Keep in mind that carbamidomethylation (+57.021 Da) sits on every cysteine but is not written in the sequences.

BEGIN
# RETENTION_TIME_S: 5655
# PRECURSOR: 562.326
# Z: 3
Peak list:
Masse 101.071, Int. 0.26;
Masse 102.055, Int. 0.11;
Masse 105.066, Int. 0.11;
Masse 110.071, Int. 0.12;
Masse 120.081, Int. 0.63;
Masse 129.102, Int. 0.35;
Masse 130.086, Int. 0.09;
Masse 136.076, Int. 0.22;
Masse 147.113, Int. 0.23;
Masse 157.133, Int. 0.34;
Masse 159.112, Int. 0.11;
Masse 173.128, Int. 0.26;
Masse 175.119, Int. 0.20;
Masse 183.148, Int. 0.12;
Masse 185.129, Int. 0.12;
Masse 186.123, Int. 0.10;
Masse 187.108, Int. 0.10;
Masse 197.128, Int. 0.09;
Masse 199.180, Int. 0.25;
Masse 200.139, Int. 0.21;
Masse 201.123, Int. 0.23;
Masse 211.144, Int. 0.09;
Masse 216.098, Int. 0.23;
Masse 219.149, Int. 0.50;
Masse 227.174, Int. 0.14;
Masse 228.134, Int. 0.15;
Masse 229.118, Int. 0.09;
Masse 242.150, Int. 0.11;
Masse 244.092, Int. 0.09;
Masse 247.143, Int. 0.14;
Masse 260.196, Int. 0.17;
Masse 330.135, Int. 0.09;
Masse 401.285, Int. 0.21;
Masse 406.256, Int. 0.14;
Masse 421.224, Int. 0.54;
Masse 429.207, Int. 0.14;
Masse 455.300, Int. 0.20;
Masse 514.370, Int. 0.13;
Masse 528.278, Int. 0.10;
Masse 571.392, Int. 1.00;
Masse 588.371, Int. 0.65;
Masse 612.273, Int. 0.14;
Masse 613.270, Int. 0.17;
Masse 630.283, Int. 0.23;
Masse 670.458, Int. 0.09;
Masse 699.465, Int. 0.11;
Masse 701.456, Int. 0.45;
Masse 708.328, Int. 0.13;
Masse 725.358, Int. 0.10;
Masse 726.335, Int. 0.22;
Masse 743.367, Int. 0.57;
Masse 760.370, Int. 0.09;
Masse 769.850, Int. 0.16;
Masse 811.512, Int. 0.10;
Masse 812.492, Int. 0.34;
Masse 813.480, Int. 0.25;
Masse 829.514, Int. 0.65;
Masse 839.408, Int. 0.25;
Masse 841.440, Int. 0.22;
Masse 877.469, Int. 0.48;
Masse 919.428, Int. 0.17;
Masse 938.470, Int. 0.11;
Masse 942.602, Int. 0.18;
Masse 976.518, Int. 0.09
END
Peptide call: SQNVSNIIQLGGTILK
Posterior probability: 0.99
Modified residues: none
Chemical formula: C73H129N21O24
Theoretical neutral mass: 1683.9519 Da
Intensity explained: 37%
Cleavages seen: 9 of 15
Ion assignments: {"147.113": "y1", "260.196": "y2", "588.371": "y6", "701.456": "y7", "829.514": "y8", "942.602": "y9", "216.098": "b2", "429.207": "b4", "630.283": "b6", "743.367": "b7", "129.102": "y1-H2O", "130.086": "y1-NH3", "812.492": "y8-NH3", "406.256": "y8-H2O++", "612.273": "b6-H2O", "725.358": "b7-H2O", "726.335": "b7-NH3", "228.134": "int LGG", "101.071": "imm(Q)"}
Likely interfering peptide: LLDQGEAGDNVGLLLR, 3+, precursor 561.64. Ions: y1 175.119, b2 227.174, y3 401.285, y4 514.370, y5 571.392, y6 670.458

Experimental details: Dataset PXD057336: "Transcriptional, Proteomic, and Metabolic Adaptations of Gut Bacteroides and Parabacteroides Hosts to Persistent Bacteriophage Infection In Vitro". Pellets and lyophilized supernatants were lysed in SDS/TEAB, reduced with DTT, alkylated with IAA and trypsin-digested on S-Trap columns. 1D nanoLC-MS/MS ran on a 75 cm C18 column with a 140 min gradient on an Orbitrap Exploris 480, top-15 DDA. For digestion, trypsin was used. The instrument was Orbitrap Exploris 480, and the fragmentation method was HCD.